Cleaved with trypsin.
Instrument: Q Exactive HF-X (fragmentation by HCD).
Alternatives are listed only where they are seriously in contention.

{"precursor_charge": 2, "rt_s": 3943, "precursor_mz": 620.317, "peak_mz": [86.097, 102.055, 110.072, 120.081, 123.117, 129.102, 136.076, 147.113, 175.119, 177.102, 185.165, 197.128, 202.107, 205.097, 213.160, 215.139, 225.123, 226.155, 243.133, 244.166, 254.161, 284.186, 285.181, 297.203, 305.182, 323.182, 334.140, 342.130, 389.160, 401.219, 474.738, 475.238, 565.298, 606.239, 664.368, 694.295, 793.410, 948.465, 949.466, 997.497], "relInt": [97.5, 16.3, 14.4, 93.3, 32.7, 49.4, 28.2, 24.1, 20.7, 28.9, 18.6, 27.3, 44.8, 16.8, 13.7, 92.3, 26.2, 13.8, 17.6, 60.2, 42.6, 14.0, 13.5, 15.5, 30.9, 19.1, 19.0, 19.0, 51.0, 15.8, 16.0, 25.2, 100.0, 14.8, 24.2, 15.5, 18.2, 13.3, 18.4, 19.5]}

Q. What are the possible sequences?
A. ELGFEVPYTGK (prob. 99%)

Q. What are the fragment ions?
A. {"86.097": "Imm-L/I", "102.055": "a1", "120.081": "Imm-F", "129.102": "y1-H2O", "136.076": "Imm-Y", "147.113": "y1", "177.102": "internal GF-CO", "197.128": "internal VP", "205.097": "internal GF", "215.139": "a2", "225.123": "b2-H2O", "243.133": "b2", "305.182": "y3", "334.140": "internal GFE", "565.298": "y5", "664.368": "y6", "793.410": "y7", "997.497": "y9"}

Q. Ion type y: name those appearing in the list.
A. y1, y3, y5, y6, y7 and y9.

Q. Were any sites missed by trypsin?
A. There are none.

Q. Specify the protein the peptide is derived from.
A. Glutathione peroxidase (GPX, D7G2W3), residues 92 to 102.

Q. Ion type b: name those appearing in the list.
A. b2.